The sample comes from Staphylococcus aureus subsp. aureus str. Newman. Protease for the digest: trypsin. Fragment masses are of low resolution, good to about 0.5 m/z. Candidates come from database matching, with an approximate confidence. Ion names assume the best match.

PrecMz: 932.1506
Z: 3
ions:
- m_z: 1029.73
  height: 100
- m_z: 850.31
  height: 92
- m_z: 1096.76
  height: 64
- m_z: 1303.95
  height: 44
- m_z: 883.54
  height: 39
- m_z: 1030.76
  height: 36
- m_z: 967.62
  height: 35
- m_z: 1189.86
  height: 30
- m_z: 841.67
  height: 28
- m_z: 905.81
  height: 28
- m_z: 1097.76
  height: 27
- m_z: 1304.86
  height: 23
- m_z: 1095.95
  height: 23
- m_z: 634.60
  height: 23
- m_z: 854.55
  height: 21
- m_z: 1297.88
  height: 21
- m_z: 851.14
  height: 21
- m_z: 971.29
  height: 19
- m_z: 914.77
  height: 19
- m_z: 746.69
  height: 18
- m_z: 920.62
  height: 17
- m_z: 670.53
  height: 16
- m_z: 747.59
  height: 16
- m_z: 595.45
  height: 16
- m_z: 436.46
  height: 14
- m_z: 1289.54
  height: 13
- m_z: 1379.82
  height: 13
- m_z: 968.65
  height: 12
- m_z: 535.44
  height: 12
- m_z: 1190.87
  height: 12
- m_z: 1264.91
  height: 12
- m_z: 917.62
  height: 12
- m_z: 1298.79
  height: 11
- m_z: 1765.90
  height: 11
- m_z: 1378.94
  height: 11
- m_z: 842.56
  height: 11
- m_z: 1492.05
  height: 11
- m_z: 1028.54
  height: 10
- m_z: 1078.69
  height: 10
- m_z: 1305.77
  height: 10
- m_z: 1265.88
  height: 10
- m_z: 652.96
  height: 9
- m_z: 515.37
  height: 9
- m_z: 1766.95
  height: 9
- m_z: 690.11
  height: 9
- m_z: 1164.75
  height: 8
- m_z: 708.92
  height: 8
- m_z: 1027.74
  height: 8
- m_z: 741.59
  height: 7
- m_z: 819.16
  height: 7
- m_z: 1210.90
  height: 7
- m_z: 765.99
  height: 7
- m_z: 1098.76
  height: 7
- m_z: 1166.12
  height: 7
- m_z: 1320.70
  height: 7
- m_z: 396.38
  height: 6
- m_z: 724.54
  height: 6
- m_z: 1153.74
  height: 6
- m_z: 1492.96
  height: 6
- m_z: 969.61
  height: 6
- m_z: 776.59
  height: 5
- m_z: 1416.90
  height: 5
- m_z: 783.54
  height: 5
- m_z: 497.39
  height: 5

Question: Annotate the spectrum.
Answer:
y10: 1029.73
y16++: 850.31
b10: 1096.76
y12: 1303.95
b16++: 883.54
y10 M+1: 1030.76
b9: 967.62
y11: 1189.86
y17-H2O++: 905.81
b10 M+1: 1097.76
y12 M+1: 1304.86
y20++: 1095.95
y6: 634.60
b8: 854.55
y24++: 1297.88
y18++: 971.29
y17++: 914.77
b14++: 746.69
y7: 747.59
y11++: 595.45
y4: 436.46
b9 M+1: 968.65
y5: 535.44
y11 M+1: 1190.87
b12: 1264.91
b16: 1765.90
b13: 1378.94
b14: 1492.05
b10-H2O: 1078.69
b12 M+1: 1265.88
b16 M+1: 1766.95
b13++: 690.11
y13++: 708.92
y19++: 1027.74
b7: 741.59
y22++: 1210.90
y14++: 765.99
b25++: 1320.70
b7-NH3: 724.54
b14 M+1: 1492.96
y13: 1416.90

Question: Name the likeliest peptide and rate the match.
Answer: SLSSDDK(+8)IIEPANINC(cam)PGQIVVSGHK(+8)
Est. probability: 0.99
Competing matches: none